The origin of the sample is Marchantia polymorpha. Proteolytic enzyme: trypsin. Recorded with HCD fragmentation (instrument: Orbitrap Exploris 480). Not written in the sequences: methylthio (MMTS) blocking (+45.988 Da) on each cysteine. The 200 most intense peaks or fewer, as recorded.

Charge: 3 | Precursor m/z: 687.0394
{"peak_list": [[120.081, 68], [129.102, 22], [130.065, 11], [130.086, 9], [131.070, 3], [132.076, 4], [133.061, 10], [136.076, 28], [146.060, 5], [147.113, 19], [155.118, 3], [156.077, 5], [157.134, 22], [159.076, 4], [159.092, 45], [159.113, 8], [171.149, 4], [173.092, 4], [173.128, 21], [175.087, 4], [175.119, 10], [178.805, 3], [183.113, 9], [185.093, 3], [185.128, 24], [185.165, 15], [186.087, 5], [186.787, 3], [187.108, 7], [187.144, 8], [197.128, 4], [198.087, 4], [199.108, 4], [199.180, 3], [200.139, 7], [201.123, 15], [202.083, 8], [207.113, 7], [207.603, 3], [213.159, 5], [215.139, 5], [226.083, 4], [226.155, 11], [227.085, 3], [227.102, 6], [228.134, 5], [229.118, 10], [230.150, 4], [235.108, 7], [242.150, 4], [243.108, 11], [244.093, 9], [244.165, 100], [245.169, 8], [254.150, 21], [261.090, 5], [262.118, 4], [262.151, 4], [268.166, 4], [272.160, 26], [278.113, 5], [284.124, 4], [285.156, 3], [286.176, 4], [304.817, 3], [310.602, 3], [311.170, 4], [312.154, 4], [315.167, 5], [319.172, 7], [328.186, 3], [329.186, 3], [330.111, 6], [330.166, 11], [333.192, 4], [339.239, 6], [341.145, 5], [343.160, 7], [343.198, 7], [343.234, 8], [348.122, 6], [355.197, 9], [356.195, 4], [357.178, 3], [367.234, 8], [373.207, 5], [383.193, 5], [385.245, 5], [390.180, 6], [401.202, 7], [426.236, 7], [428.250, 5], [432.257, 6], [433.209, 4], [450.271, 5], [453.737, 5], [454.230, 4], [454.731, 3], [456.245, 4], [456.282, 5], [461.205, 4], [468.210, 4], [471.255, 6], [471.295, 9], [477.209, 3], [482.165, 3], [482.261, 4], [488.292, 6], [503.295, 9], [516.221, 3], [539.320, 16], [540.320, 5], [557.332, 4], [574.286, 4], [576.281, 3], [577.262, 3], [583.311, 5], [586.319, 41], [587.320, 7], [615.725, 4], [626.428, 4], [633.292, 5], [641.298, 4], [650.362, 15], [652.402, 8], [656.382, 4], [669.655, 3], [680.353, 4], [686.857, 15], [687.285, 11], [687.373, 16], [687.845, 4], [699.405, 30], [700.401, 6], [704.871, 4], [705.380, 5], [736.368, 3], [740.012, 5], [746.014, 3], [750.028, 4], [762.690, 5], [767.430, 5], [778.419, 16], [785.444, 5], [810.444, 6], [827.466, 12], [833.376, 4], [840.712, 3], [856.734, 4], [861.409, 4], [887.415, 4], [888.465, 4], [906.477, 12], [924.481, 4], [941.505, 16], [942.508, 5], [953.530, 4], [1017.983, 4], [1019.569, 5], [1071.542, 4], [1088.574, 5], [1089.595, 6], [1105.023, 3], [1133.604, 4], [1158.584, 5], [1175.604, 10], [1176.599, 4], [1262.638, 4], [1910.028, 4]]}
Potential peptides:
  LASLATIDVSFNQLN(+0.98)GAVPK - 99%
PTMs: deamidation on N15
Formula: C92H151N23O30
Intensity explained: 56%
Backbone bonds with an ion: 16 of 19
What each peak is: 244.165 y2, 120.081 imm. F, 586.319 y6, 699.405 y7, 272.160 b3, 185.128 b2, 129.102 y1-H2O, 157.134 a2, 173.128 internal SL-CO, 254.150 b3-H2O, 147.113 y1, 539.320 b6-H2O, 941.505 y9, 201.123 internal SL, 827.466 y8, 243.108 internal NQ, 226.155 y2-H2O, 330.166 internal TID, 1175.604 y11, 229.118 internal ID, 244.093 internal N(+0.98)GA, 183.113 internal SL-H2O, 471.295 y5, 130.086 y1-NH3, 367.234 b4-H2O, 343.234 y3, 652.402 b7-H2O, 159.113 internal VS-CO, 187.144 internal TI-CO, 245.169 y2 isotope, 587.320 y6 isotope, 187.108 internal VS, 343.160 internal N(+0.98)GAV, 207.113 internal SF-CO, 343.198 internal ASLA, 401.202 internal ATID, 235.108 internal SF, 471.255 y9++, 390.180 internal FNQ, 767.430 b8-H2O, 1158.584 y11-NH3, 456.282 b5, 785.444 b8, 385.245 b4, 1088.574 y10, 540.320 b6-H2O isotope, 373.207 internal SLAT, 228.134 internal GAV, 942.508 y9 isotope, 215.139 internal TI, 197.128 internal VP, 356.195 internal NQL, 268.166 internal AVP, 1176.599 y11 isotope, 159.076 internal AS, 262.118 internal FN, 1071.542 y10-NH3, 286.176 internal LAT, 557.332 b6, 953.530 b10-H2O, 924.481 y9-NH3, 312.154 internal TID-H2O, 242.150 internal QL, 173.092 internal AT, 328.186 internal IDV, 357.178 internal QLN(+0.98), 477.209 internal SFNQ